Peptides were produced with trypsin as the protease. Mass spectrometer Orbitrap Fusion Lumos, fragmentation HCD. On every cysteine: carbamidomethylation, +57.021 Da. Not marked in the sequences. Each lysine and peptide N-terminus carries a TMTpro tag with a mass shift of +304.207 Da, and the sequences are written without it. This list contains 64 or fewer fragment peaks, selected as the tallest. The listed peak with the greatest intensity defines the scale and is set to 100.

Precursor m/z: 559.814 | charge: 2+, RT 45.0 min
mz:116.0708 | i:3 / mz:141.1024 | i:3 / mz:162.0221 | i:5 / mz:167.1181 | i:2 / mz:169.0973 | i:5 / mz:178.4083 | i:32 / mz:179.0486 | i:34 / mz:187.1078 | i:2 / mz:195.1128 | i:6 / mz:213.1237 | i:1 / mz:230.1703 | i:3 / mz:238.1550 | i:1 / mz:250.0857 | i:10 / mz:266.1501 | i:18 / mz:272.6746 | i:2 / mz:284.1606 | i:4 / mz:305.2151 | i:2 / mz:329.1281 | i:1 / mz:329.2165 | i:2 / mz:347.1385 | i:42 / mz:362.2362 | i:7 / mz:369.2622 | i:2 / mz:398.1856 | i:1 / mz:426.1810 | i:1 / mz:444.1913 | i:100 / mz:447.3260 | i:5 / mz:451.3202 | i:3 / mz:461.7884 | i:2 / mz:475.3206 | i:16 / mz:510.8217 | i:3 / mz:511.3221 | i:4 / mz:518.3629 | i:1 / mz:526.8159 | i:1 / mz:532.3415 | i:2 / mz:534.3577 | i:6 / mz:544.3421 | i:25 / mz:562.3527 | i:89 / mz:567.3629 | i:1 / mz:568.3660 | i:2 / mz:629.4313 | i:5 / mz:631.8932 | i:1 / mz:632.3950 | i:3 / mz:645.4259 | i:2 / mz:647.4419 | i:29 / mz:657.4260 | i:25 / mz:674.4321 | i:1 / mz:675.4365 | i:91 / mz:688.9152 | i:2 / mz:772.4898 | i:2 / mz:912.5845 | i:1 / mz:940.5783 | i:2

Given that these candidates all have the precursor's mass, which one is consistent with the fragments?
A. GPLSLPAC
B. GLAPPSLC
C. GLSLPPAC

Option: C; peptide: GLSLPPAC.

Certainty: 99%
Explained peaks:
y1: 179.05
y2: 250.09
y3: 347.14
y4: 444.19
b1: 362.24
b2: 475.32
b3: 562.35
b4: 675.44
b5: 772.49
b7: 940.58
y3-H2O: 329.13
y4-H2O: 426.18
b3-H2O: 544.34
b4-H2O: 657.43
a2: 447.33
a3: 534.36
a4: 647.44
a7: 912.58
internal PA-CO: 141.10
internal PP-CO: 167.12
internal PA: 169.10
internal PP: 195.11
internal PPA: 266.15
whole tag: 305.22